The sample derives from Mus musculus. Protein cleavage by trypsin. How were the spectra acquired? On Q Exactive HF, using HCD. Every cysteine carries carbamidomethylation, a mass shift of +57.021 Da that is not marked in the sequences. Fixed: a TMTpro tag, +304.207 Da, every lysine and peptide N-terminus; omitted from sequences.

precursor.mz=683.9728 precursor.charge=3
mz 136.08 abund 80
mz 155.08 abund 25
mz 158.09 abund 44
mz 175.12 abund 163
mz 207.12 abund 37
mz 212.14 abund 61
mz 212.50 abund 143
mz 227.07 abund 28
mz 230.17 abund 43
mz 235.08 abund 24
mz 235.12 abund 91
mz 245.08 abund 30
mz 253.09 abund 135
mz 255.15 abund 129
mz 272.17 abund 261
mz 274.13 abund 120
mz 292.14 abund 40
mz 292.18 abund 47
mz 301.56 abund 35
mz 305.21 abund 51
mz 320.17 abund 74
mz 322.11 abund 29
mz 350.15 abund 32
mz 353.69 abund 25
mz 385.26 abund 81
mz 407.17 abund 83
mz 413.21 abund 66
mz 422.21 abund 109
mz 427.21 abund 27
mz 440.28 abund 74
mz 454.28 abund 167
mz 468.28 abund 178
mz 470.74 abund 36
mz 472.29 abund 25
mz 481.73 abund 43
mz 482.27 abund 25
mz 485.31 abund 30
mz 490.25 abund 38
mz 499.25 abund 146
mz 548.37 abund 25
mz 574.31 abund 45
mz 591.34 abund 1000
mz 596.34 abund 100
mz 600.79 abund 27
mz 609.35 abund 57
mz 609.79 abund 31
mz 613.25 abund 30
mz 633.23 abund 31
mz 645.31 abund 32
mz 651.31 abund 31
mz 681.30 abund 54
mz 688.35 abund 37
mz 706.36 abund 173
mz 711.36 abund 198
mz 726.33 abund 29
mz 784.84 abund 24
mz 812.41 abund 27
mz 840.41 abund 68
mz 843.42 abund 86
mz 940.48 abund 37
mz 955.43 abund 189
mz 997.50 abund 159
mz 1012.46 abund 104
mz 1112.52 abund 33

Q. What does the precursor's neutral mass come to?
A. Mass (neutral) 2048.897 Da, computed as (m/z − 1.00728) × 3.

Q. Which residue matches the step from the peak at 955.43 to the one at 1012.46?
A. Gap: 57.03 | Match: glycine (G) | Residue mass: 57.02

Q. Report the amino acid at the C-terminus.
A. That is arginine (R).

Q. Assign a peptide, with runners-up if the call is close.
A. YQDEDGPHDHS(+79.97)LPR (confidence 99%)

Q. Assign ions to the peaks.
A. 136.08 [Y immonium], 155.08 [internal-GP], 158.09 [y1-NH3], 175.12 [y1], 207.12 [internal-PH-CO], 227.07 [internal-DE-H2O], 235.12 [internal-PH], 245.08 [internal-DE], 253.09 [internal-HD], 255.15 [y2-NH3], 272.17 [y2], 292.14 [internal-GPH], 305.21 [intact tag], 350.15 [internal-PHD], 353.69 [y6-H3PO4++], 385.26 [y3], 407.17 [internal-DGPH], 422.21 [y7-H3PO4++], 440.28 [a1], 454.28 [y4-H3PO4], 468.28 [b1], 470.74 [y8-H3PO4++], 499.25 [y9-H3PO4++], 591.34 [y5-H3PO4], 596.34 [b2], 651.31 [prec-H3PO4+++], 681.30 [b9++], 706.36 [y6-H3PO4], 711.36 [b3], 812.41 [a4], 840.41 [b4], 843.42 [y7-H3PO4], 940.48 [y8-H3PO4], 955.43 [b5], 997.50 [y9-H3PO4], 1012.46 [b6], 1112.52 [y10-H3PO4]

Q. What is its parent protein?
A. Disks large homolog 2 (Dlg2, Q91XM9), residues 18 to 31.

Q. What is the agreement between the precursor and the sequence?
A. The m/z calculates to 683.9711, so the error is +2.5 ppm.

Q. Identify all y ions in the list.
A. y1, y2 and y3.

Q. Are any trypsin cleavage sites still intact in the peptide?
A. No, none.